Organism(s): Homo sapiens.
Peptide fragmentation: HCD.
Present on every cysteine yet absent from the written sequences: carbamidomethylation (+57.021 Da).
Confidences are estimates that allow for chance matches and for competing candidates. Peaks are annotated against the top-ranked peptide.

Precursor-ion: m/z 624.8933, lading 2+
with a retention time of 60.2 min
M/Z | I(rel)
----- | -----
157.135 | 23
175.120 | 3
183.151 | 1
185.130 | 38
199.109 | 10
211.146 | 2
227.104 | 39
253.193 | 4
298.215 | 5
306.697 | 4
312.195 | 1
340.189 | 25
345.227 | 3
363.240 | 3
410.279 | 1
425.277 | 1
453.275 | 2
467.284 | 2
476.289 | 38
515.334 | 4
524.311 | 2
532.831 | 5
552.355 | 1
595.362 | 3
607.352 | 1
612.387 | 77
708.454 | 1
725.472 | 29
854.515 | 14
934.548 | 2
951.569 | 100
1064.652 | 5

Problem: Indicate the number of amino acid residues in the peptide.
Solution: 12 amino acid residues.

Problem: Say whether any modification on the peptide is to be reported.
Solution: The answer is no.

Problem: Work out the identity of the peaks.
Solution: 175.120 [y(1)], 345.227 [y(3)], 515.334 [y(5)], 612.387 [y(6)], 306.697 [y(6)(2+)], 725.472 [y(7)], 363.240 [y(7)(2+)], 854.515 [y(8)], 951.569 [y(9)], 476.289 [y(9)(2+)], 1064.652 [y(10)], 532.831 [y(10)(2+)], 185.130 [b(2)], 298.215 [b(3)], 524.311 [b(5)], 595.362 [y(6)-NH3], 934.548 [y(9)-NH3], 467.284 [y(9)-H2O(2+)], 157.135 [a(2)], 183.151 [int LP-CO], 199.109 [int PE-CO], 211.146 [int LP], 227.104 [int PE], 340.189 [int LPE], 453.275 [int LLPE], 607.352 [int PELPGL]

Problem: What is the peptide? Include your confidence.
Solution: ALLPELPGLGLR, firm

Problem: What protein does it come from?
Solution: Agouti-related protein (AGRP, O00253), residues 37 to 48.